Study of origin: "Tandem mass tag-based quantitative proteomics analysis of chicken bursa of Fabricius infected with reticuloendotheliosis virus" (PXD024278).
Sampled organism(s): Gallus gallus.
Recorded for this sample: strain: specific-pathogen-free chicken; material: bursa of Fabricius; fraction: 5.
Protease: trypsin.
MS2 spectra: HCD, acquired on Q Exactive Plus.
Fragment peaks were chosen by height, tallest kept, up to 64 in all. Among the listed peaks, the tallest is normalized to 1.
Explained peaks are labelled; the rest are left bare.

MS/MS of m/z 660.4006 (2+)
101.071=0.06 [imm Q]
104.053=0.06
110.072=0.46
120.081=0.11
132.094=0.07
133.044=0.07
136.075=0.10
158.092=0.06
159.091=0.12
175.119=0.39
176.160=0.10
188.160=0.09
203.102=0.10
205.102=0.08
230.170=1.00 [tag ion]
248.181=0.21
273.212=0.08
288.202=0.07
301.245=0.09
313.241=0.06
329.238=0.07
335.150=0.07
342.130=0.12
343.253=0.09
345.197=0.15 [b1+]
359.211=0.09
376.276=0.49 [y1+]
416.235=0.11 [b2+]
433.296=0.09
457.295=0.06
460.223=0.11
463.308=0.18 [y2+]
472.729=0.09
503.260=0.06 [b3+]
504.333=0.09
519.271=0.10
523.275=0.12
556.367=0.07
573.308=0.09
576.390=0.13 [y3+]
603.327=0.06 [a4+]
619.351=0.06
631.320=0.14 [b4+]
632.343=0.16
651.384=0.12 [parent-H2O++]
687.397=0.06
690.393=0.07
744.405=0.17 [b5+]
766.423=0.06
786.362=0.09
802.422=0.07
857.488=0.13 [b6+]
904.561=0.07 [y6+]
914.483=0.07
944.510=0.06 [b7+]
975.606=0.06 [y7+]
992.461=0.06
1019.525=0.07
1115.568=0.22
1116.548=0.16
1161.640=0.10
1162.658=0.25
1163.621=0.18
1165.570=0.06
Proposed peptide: [TMT6plex]-DASQLLSK[TMT6plex]
Confidence: 99%
Mods: a TMT 6/10/11-plex tag on the N-terminus and a TMT 6/10/11-plex tag on K8; Elemental formula: C52[13C]8H104N12[15N]2O18; Calculated mass: 1318.7862 Da; Precursor error: +0.3 ppm; Matched intensity: 36%; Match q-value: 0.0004; Source protein: Laminin subunit alpha-1 (LAMA1, A0A8V0X4B6); Residues whose order the peaks leave open: none